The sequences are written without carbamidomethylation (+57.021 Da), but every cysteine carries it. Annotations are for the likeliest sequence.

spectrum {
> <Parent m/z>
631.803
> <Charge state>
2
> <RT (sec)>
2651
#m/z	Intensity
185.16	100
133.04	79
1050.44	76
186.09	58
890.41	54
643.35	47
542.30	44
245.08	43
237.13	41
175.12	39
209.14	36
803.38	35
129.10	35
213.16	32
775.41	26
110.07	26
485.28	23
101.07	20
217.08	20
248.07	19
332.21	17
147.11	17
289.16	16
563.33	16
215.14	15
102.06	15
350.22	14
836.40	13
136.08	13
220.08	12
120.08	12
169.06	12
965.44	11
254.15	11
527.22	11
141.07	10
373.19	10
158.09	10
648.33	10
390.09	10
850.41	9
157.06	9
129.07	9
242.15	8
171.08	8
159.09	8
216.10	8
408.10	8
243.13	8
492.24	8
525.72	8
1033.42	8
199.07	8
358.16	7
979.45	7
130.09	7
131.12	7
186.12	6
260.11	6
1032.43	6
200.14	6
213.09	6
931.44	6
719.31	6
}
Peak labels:
y1+	175.12
y2+	289.16
y4+	485.28
y5+	542.30
y6+	643.35
y7+	803.38
y8+	890.41
y9+	1050.44
y9++	525.72
b2+	213.16
b3+	373.19
y1-NH3+	158.09
y9-H2O+	1032.43
y9-NH3+	1033.42
a2+	185.16
internal GPV	254.15
internal CSC-H2O	390.09
internal CSC	408.10
immonium C(cam)	133.04
Top candidate: LVCSCTGPVNR (prob. 0.99)
Mods: only the fixed ones
Molecular formula: C50H87N17O17S2
Cleavages seen: 8 of 10
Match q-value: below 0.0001
From protein: Uncharacterized protein LOC767682 (sb:cb283, Q08CQ0)
Species: Danio rerio
Stretches of unproven order: L1-V2, P8-V9

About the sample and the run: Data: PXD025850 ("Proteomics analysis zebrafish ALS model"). Origin (species): Danio rerio. Experimental condition: material: whole larvae; time: 6 days post fertilization. Proteolysis: trypsin. The mass spectrometer used for acquisition was Q Exactive.